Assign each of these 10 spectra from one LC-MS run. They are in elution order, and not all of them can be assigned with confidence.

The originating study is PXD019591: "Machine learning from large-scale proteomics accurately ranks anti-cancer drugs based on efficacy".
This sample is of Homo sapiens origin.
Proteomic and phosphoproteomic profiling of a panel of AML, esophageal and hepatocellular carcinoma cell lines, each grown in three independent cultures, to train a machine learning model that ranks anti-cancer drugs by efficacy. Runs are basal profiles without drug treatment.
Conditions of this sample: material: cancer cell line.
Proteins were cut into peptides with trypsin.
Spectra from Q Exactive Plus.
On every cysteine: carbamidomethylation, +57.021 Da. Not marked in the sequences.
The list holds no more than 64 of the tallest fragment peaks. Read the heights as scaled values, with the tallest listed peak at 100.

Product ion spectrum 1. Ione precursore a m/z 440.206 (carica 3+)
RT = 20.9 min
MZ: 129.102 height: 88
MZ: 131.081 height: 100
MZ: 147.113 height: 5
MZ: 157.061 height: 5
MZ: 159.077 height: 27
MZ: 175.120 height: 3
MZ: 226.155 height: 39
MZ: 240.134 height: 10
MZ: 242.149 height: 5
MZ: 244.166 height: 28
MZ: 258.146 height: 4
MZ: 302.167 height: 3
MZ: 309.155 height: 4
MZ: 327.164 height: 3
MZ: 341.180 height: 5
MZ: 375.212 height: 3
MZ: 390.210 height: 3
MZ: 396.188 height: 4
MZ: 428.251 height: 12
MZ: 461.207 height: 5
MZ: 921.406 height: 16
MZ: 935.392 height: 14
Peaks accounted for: 147.113 (y_1) | 921.406 (y_7) | 461.207 (y_7²⁺) | 226.155 (b_2) | 341.180 (b_3) | 396.188 (b_7²⁺) | 129.102 (y_1-H2O)
What it could be:
1. KPDGT[+79.9663]VLLS[+79.9663]TK (prob. 70%)
2. KPDGT[+79.9663]VLLST[+79.9663]K (prob. 25%)

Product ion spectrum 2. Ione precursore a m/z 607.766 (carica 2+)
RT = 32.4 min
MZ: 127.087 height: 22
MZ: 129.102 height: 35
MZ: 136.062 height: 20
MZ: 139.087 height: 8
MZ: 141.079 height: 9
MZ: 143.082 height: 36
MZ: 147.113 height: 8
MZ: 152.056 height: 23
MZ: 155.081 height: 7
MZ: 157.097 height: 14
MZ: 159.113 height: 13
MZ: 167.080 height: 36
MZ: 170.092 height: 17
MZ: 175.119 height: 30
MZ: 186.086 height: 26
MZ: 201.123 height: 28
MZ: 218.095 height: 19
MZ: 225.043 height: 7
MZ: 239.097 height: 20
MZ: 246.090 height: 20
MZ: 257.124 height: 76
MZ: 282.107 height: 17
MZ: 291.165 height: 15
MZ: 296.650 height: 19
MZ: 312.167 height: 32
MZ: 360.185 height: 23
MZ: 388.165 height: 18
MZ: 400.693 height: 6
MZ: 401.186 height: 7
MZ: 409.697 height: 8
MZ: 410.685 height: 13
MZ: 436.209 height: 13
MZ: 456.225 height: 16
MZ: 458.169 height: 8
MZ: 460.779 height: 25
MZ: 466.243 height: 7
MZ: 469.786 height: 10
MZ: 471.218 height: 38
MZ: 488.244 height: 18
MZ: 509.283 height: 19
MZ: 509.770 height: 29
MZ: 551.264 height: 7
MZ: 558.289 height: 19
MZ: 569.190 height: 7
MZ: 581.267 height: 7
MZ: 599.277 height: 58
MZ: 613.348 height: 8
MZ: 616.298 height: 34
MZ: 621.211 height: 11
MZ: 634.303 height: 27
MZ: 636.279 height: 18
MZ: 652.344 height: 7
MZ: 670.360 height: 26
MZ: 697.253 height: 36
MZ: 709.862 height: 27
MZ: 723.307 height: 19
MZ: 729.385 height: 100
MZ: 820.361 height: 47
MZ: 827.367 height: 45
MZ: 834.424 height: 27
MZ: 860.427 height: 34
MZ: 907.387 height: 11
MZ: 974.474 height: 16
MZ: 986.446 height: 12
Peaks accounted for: 147.113 (y_1) | 291.165 (y_3) | 458.169 (y_4) | 827.367 (y_7) | 143.082 (b_2) | 257.124 (b_3) | 388.165 (b_4) | 129.102 (y_1-H2O) | 360.185 (y_4-H3PO4) | 488.244 (y_5-H3PO4) | 569.190 (y_5-NH3) | 616.298 (y_6-H3PO4) | 697.253 (y_6-NH3) | 729.385 (y_7-H3PO4) | 860.427 (y_8-H3PO4) | 974.474 (y_9-H3PO4)
What it could be:
1. AANMLQQS[+79.9663]GSK (prob. 80%)
2. AANMLQQSGS[+79.9663]K (prob. 20%)

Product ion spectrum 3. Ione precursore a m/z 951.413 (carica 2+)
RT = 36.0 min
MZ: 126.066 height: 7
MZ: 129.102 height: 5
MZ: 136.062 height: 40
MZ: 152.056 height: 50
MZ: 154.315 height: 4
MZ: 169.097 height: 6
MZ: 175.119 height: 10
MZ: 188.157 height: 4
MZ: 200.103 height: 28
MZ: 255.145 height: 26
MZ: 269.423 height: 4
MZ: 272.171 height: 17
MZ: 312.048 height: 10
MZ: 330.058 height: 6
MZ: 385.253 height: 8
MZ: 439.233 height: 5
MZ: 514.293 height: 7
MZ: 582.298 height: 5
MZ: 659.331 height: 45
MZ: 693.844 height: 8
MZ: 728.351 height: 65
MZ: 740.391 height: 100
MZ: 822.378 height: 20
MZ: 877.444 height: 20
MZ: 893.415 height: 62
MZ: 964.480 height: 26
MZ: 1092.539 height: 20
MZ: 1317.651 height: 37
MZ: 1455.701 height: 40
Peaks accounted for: 175.119 (y_1) | 272.171 (y_2) | 385.253 (y_3) | 514.293 (y_4) | 740.391 (y_6) | 877.444 (y_7) | 964.480 (y_8) | 1092.539 (y_9) | 582.298 (y_10²⁺) | 1317.651 (y_12) | 659.331 (y_12²⁺) | 200.103 (b_3) | 255.145 (y_2-NH3) | 693.844 (y_13-H3PO4²⁺)
What it could be:
1. AAGMSS[+79.9663]PGAQSHPEELPR (prob. 95%)
Monoisotopic mass: 1900.8139 Da
Explained intensity: 52%

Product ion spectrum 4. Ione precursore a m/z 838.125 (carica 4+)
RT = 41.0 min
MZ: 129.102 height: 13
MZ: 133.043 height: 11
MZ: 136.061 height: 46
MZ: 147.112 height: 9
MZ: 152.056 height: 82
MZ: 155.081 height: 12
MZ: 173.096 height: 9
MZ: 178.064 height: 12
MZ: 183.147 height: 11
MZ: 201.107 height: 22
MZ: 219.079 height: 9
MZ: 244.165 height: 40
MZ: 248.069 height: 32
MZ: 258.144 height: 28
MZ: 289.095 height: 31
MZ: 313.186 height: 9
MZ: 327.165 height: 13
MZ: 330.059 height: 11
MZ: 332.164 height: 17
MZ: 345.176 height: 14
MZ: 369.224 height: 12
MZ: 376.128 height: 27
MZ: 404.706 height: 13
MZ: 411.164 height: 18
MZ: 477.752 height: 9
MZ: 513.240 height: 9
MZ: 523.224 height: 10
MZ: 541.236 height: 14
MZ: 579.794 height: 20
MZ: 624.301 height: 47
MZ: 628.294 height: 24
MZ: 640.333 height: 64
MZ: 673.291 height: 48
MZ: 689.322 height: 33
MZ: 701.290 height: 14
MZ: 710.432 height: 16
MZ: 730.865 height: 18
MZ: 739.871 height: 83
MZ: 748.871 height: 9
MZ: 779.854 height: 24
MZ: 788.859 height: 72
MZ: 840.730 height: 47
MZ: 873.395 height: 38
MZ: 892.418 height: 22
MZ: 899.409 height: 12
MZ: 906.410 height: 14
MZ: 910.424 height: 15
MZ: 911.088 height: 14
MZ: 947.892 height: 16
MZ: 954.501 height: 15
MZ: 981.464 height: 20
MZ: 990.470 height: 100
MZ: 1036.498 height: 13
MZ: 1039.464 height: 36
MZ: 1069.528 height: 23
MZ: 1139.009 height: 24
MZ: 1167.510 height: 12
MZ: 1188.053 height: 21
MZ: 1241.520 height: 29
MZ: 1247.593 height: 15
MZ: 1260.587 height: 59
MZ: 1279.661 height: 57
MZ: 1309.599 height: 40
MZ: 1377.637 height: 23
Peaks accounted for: 147.112 (y_1) | 244.165 (y_2) | 411.164 (y_3) | 404.706 (y_6²⁺) | 1167.510 (y_9) | 1377.637 (y_11) | 689.322 (y_11²⁺) | 1039.464 (y_17²⁺) | 873.395 (y_23³⁺) | 906.410 (y_24³⁺) | 258.144 (b_3) | 345.176 (b_4) | 129.102 (y_1-H2O) | 313.186 (y_3-H3PO4) | 332.164 (y_5-NH3²⁺) | 710.432 (y_6-H3PO4) | 954.501 (y_8-H3PO4) | 477.752 (y_8-H3PO4²⁺) | 1069.528 (y_9-H3PO4) | 1279.661 (y_11-H3PO4) | 640.333 (y_11-H3PO4²⁺) | 892.418 (y_15-H3PO4²⁺) | 990.470 (y_17-H3PO4²⁺) | 1260.587 (y_23-H3PO4²⁺) | 327.165 (b_4-H2O) | 248.069 (int. SC) | 289.095 (int. CQ) | 376.128 (int. SCQ) | 701.290 (int. PVSCQE) | 133.043 (imm C(cam))
What it could be:
1. SGLSCQVGSATSHPVSCQEPIDEDQRIS[+79.9663]PK (prob. 90%)
Monoisotopic mass: 3348.4752 Da
Explained intensity: 48%

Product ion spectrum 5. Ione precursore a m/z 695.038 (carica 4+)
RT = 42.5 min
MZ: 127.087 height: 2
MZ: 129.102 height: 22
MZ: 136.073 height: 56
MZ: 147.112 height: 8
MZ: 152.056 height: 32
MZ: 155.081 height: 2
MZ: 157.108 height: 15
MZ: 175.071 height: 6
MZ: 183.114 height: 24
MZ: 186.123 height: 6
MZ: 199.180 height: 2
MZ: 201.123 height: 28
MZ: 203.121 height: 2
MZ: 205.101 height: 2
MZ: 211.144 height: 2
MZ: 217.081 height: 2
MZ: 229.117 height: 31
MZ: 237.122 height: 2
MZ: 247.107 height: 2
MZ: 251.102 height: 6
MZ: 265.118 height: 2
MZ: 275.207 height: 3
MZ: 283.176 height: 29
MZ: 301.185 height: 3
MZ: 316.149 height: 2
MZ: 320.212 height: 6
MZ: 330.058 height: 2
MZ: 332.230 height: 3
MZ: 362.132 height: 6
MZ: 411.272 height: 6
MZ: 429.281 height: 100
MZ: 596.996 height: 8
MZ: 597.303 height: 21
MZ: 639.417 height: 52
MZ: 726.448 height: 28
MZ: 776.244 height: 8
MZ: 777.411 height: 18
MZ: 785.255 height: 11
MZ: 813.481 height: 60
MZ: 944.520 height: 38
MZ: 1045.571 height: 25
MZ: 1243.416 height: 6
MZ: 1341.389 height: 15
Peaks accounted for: 147.112 (y_1) | 275.207 (y_2) | 332.230 (y_3) | 429.281 (y_4) | 639.417 (y_6) | 320.212 (y_6²⁺) | 726.448 (y_7) | 813.481 (y_8) | 944.520 (y_9) | 1045.571 (y_10) | 229.117 (b_2) | 316.149 (b_3) | 785.255 (b_13²⁺) | 129.102 (y_1-H2O) | 411.272 (y_4-H2O) | 776.244 (b_13-H2O²⁺) | 201.123 (a_2) | 127.087 (int. PG-CO) | 155.081 (int. PG) | 175.071 (int. SS) | 186.123 (int. GK) | 211.144 (int. PL) | 217.081 (int. SE) | 237.122 (int. YT-CO) | 247.107 (int. YT-H2O) | 265.118 (int. YT) | 283.176 (int. PGK) | 136.073 (imm Y)
What it could be:
1. LDSS[+79.9663]EMDHSENEDYTMSSPLPGKK (prob. 50%)
2. LDSSEMDHS[+79.9663]ENEDYTMSSPLPGKK (prob. 45%)

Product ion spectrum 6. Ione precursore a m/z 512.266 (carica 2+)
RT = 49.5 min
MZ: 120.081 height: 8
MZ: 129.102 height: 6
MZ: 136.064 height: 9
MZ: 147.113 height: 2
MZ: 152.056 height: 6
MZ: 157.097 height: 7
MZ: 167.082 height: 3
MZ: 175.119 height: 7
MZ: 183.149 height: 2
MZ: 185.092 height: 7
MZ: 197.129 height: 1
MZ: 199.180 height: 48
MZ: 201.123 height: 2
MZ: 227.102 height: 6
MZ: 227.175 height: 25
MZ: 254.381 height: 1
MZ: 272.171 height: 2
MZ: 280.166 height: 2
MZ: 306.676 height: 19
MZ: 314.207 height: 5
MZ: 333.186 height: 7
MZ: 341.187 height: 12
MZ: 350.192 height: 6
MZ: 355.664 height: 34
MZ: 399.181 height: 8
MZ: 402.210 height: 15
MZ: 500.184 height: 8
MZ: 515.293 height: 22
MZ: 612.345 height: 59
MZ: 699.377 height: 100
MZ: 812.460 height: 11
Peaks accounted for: 175.119 (y_1) | 333.186 (y_3) | 500.184 (y_4) | 355.664 (y_6²⁺) | 399.181 (y_7²⁺) | 227.175 (b_2) | 314.207 (b_3) | 402.210 (y_4-H3PO4) | 515.293 (y_5-H3PO4) | 612.345 (y_6-H3PO4) | 306.676 (y_6-H3PO4²⁺) | 699.377 (y_7-H3PO4) | 350.192 (y_7-H3PO4²⁺) | 812.460 (y_8-H3PO4) | 199.180 (a_2) | 157.097 (int. SP-CO) | 167.082 (int. SP-H2O) | 185.092 (int. SP) | 201.123 (int. LS)
What it could be:
1. LLSPLS[+79.9663]SAR (prob. 90%)
2. LLSPLSS[+79.9663]AR (prob. 5%)
Monoisotopic mass: 1022.5162 Da
Explained intensity: 87%

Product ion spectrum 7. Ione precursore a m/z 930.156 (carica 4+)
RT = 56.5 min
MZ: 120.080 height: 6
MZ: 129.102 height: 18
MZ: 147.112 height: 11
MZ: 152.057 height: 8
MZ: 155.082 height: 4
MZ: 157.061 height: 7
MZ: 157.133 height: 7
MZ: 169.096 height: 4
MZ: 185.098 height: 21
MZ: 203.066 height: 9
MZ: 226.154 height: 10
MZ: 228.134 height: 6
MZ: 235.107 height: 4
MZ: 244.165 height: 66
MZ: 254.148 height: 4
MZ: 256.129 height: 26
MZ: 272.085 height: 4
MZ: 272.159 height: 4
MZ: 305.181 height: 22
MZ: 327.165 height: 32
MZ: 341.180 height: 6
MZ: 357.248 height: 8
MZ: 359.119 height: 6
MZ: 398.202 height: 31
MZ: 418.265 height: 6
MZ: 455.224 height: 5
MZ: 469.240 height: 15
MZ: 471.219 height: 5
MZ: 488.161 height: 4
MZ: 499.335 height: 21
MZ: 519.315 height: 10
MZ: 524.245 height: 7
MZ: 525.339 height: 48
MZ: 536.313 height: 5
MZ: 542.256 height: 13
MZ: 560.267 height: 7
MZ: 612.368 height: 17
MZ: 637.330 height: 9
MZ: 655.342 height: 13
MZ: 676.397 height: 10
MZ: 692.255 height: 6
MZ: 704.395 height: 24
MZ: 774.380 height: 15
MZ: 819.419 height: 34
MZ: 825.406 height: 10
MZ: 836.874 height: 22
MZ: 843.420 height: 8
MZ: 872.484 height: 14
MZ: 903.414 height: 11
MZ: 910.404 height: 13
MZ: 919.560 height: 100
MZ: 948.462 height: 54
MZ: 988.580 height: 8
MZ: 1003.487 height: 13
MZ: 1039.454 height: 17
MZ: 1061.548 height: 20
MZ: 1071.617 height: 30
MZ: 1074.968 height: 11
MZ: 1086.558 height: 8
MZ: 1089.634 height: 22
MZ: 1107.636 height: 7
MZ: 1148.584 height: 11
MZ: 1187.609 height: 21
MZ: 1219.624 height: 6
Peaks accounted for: 147.112 (y_1) | 305.181 (y_3) | 418.265 (y_4) | 519.315 (y_5) | 704.395 (y_7) | 819.419 (y_8) | 948.462 (y_9) | 1061.548 (y_10) | 1148.584 (y_11) | 203.066 (b_2) | 129.102 (y_1-H2O) | 272.085 (b_3-H3PO4) | 359.119 (b_4-H3PO4) | 488.161 (b_5-H3PO4) | 692.255 (b_7-H3PO4) | 254.148 (int. TLG-H2O) | 272.159 (int. TLG) | 120.080 (imm F)
What it could be:
1. SDS[+79.9663]SEGFLQLPHQDSQDSSSVGSNSLEDGQTLGTK (prob. 25%)
2. SDSSEGFLQLPHQDSQDSSS[+79.9663]VGSNSLEDGQTLGTK (prob. 15%)
3. SDSS[+79.9663]EGFLQLPHQDSQDSSSVGSNSLEDGQTLGTK (prob. 15%)
4. SDSSEGFLQLPHQDSQDSSSVGS[+79.9663]NSLEDGQTLGTK (prob. 10%)

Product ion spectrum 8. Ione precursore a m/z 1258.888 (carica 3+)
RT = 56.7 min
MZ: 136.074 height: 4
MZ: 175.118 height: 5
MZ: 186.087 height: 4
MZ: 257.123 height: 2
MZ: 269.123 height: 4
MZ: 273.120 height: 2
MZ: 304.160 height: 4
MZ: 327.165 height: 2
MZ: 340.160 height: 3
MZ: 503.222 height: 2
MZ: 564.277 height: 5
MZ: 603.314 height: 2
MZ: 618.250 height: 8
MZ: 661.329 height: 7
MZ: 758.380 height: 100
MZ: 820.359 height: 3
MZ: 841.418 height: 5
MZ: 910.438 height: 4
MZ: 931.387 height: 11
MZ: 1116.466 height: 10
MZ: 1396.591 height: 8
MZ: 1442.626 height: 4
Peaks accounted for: 175.118 (y_1) | 304.160 (y_2) | 564.277 (y_4) | 661.329 (y_5) | 758.380 (y_6) | 1396.591 (y_12) | 186.087 (b_2) | 340.160 (b_4) | 931.387 (b_10) | 1116.466 (b_12) | 1442.626 (b_16) | 841.418 (y_7-H3PO4) | 257.123 (int. AGQ) | 269.123 (int. PGN) | 273.120 (int. SQG) | 327.165 (int. PSAA) | 503.222 (int. PGNAY) | 603.314 (int. PSAAYL) | 618.250 (int. PGNAYD) | 136.074 (imm Y)
What it could be:
1. GQPGNAYDGAGQPSAAYLSMSQGAVANANST[+79.9663]PPPYER (prob. 80%)
2. GQPGNAYDGAGQPSAAYLSMSQGAVANANS[+79.9663]TPPPYER (prob. 10%)

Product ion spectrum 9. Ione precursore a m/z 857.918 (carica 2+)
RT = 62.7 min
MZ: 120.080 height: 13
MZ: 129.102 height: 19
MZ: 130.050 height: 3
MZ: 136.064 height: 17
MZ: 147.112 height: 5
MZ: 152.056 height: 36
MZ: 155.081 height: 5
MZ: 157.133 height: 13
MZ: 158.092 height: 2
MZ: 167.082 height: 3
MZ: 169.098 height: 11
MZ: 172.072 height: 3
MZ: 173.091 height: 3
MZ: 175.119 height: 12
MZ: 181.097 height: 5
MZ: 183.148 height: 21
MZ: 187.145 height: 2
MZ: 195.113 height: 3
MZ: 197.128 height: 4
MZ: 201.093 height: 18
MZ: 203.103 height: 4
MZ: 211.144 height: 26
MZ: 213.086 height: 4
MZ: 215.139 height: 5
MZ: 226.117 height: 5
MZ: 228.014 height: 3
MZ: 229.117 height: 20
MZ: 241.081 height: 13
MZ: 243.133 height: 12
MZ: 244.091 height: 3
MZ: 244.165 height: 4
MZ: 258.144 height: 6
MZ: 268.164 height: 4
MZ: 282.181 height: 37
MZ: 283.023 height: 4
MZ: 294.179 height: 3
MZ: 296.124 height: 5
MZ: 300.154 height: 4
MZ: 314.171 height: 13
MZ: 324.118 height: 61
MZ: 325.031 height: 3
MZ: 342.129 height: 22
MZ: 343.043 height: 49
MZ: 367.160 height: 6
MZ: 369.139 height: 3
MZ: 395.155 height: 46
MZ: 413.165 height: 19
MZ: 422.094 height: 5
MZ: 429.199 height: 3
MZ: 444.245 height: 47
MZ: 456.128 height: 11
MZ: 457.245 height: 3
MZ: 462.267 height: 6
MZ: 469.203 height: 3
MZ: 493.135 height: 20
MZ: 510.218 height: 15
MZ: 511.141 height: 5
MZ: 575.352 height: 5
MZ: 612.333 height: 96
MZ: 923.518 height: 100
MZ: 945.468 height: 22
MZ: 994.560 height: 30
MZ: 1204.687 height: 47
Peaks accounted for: 147.112 (y_1) | 444.245 (y_4) | 612.333 (y_6) | 923.518 (y_9) | 462.267 (y_9²⁺) | 994.560 (y_10) | 1204.687 (y_12) | 511.141 (b_4) | 129.102 (y_1-H2O) | 258.144 (y_2-H2O) | 241.081 (b_2-H3PO4) | 342.129 (b_3-H3PO4) | 422.094 (b_3-H2O) | 413.165 (b_4-H3PO4) | 493.135 (b_4-H2O) | 510.218 (b_5-H3PO4) | 155.081 (int. TA-H2O) | 169.098 (int. AP) | 173.091 (int. TA) | 183.148 (int. PL-CO) | 187.145 (int. TI-CO) | 197.128 (int. TI-H2O) | 211.144 (int. PL) | 215.139 (int. TI) | 282.181 (int. APL)
What it could be:
1. [+42.0106]-S[+79.9663]ETAPLAPTIPAPAEK (prob. 95%)
2. [+42.0106]-SET[+79.9663]APLAPTIPAPAEK (prob. 5%)
Monoisotopic mass: 1713.8226 Da
Explained intensity: 57%

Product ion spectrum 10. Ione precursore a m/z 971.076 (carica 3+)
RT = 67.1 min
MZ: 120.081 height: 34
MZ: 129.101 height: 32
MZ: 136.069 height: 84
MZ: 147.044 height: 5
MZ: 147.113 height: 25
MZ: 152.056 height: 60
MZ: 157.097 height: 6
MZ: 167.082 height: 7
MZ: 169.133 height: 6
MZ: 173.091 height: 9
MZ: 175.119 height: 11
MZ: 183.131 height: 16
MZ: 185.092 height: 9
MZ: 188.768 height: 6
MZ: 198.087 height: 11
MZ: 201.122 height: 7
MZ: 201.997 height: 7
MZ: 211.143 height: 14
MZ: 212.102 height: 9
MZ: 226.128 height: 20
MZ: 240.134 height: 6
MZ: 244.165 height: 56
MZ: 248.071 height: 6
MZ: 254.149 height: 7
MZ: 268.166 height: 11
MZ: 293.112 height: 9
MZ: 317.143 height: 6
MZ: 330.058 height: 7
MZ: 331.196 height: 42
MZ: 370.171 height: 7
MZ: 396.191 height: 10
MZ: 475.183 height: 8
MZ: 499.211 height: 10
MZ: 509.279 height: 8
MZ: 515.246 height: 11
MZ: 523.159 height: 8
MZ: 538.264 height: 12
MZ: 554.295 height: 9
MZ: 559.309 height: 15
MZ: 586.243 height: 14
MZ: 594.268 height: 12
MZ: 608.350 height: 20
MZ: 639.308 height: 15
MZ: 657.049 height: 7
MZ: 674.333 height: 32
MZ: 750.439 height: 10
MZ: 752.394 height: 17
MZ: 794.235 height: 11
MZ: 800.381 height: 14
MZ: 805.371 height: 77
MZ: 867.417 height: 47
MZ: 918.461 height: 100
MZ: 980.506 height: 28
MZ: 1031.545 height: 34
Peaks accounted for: 147.113 (y_1) | 244.165 (y_2) | 331.196 (y_3) | 559.309 (y_5) | 674.333 (y_6) | 805.371 (y_7) | 918.461 (y_8) | 1031.545 (y_9) | 317.143 (b_4) | 800.381 (b_9) | 129.101 (y_1-H2O) | 157.097 (y_3-H2O²⁺) | 198.087 (b_3-H2O) | 370.171 (b_5-H2O) | 499.211 (b_6-H2O) | 586.243 (b_7-H2O) | 167.082 (int. SP-H2O) | 173.091 (int. AT) | 185.092 (int. SP) | 201.122 (int. LS) | 248.071 (int. CS) | 268.166 (int. PVA) | 475.183 (int. LMDD) | 120.081 (imm F)
What it could be:
1. GSATAESPVACSNSCS[+79.9663]SFILMDDLSPK (prob. 30%)
2. GSATAESPVACSNSCSS[+79.9663]FILMDDLSPK (prob. 30%)
3. GSATAESPVACSNS[+79.9663]CSSFILMDDLSPK (prob. 10%)
4. GSATAESPVACS[+79.9663]NSCSSFILMDDLSPK (prob. 5%)